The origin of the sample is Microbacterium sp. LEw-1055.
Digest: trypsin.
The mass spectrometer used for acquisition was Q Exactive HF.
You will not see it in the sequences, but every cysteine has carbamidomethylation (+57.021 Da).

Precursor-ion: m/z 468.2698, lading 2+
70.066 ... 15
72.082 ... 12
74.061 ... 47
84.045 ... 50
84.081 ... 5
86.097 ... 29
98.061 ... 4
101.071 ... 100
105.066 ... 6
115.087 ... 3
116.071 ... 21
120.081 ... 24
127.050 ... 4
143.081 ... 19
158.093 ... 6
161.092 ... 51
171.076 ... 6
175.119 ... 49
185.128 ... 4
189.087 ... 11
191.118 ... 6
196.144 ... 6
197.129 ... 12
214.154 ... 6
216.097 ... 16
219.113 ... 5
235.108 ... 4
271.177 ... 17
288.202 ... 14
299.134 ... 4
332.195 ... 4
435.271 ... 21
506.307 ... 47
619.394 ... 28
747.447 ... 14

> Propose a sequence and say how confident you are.
TSQLAFLR - near certain, 99%

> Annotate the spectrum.
imm Q 101.071, a2 161.092, imm Q-17 84.045, y1 175.119, y4 506.307, a1 74.061, imm L/I 86.097, y5 619.394, imm F 120.081, y3 435.271, y2-17 271.177, internal-SQ 216.097, y2 288.202, y6 747.447, b2 189.087, internal-AF-28 191.118, y1-17 158.093, b2-18 171.076, internal-AF 219.113, internal-LAF 332.195, b3-18 299.134, internal-LA 185.128

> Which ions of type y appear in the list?
y1, y2, y3, y4, y5 and y6.

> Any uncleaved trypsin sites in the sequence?
None were missed.

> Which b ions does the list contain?
b2.

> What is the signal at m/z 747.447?
At m/z 747.447: y6, corresponding to the last 6 residues (QLAFLR), charge 1+.